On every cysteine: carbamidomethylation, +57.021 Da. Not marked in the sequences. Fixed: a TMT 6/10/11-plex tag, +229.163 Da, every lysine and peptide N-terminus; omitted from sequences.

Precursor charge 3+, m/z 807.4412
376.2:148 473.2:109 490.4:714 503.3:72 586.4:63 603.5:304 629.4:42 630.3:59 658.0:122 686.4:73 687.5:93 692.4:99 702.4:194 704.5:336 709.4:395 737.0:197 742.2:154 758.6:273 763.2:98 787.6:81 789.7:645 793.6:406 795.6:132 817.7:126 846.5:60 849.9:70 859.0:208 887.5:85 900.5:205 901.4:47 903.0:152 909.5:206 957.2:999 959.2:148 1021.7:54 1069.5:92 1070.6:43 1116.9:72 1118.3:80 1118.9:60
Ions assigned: 376.2 is y1 +K; 490.4 is y2 +N; 603.5 is y3 +L; 704.5 is y4 +T; 817.7 is y5 +L; 887.5 is b5; 702.4 is b11++; 859.0 is b14++ +SLL; 909.5 is b15++ +T; 586.4 is y3-NH3; 686.4 is y4-H2O; 687.5 is y4-NH3; 789.7 is b5-H3PO4; 1069.5 is b7-H2O; 658.0 is b10-H2O++; 737.0 is b12-H2O++; 793.6 is b13-H2O++; 849.9 is b14-H2O++; 900.5 is b15-H2O++; 957.2 is b16-H2O++; 758.6 is b4 or y13-H2O++; 1070.6 is b7-H2O isotope
Putative peptide: LS(+79.97)FTESLTSGASLLTLNK
Estimated probability: 55%
Not ruled out: LSFT(+79.97)ESLTSGASLLTLNK - 15%; LSFTESLTS(+79.97)GASLLTLNK - 5%; LSFTES(+79.97)LTSGASLLTLNK - 5%
Observed mass: 2419.302 Da

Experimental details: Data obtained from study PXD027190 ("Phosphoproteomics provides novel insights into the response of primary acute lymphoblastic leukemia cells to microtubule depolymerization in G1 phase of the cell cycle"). Organism(s): Homo sapiens. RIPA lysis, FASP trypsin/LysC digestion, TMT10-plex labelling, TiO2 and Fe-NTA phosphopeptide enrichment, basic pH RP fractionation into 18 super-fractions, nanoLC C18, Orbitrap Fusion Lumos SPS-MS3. The proteins underwent trypsin digestion. Recorded on Orbitrap Fusion Lumos. Expect fragment mass errors of up to 0.5 m/z.